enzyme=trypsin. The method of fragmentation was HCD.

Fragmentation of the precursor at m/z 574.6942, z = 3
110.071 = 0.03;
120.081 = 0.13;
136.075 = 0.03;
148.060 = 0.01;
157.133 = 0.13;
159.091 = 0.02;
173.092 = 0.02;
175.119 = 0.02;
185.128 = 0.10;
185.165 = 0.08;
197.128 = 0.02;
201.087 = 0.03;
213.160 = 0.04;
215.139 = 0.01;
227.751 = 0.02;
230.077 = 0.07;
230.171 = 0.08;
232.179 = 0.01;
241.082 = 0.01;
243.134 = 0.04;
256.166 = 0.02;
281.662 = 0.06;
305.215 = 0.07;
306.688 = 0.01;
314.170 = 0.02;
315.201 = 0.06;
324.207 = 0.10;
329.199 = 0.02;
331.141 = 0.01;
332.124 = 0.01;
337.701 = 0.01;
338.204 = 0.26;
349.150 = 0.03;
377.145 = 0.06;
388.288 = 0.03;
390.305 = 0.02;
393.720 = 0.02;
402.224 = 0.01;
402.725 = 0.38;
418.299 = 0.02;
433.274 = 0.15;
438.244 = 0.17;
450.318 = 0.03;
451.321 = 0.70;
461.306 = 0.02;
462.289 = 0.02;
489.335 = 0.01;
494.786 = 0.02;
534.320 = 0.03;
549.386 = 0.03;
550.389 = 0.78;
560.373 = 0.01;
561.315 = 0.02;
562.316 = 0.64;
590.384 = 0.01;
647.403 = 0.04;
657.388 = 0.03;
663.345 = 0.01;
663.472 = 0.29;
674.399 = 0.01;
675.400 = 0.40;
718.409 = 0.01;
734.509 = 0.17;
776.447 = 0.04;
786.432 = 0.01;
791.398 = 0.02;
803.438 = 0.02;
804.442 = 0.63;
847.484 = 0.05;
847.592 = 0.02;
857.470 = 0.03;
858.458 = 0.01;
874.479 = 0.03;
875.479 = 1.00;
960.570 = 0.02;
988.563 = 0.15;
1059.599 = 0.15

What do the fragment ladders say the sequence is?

The 3+ precursor at m/z 574.6942 corresponds to a neutral mass of 1721.061 Da.

y-ion ladder, read starting at the C-terminus, from H2O plus a proton (19.018):
y1 451.321: +432.303 = K(+304.21)
y2 550.389: +99.068 = V
y3 663.472: +113.083 = L/I
y4 734.509: +71.037 = A
y5 847.592: +113.083 = L/I
Delta mass, final y ion to intact peptide (MH+): 874.48 = a gap, left open

From the N-terminus, the b series, with one proton (1.007) as its origin:
b1 433.274: +432.267 = Q with the terminal +304.21
b2 562.316: +129.042 = E
b3 675.400: +113.084 = L/I
b4 804.442: +129.042 = E
b5 875.479: +71.037 = A
b6 988.563: +113.084 = L/I
b7 1059.599: +71.036 = A
MH+ - H2O - last b ion: 644.46 = a gap, left open

So the match is [TMTpro]-QEIEALAIVK[TMTpro], and its mass works out to 1721.058 Da. The ladders do not distinguish L from I.

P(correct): 99%
Peak annotations: 451.321 = y1, 550.389 = y2, 663.472 = y3, 734.509 = y4, 847.592 = y5, 433.274 = b1, 562.316 = b2, 675.400 = b3, 804.442 = b4, 875.479 = b5, 988.563 = b6, 1059.599 = b7, 657.388 = b3-18, 786.432 = b4-18, 857.470 = b5-18, 858.458 = b5-17, 534.320 = a2, 647.403 = a3, 776.447 = a4, 847.484 = a5, 960.570 = a6, 157.133 = int. AL-28, 173.092 = int. EA-28, 185.128 = int. AL, 185.165 = int. IV-28, 201.087 = int. EA, 213.160 = int. IV, 215.139 = int. EI-28, 243.134 = int. EI, 256.166 = int. ALA, 314.170 = int. IEA, 305.215 = cleaved tag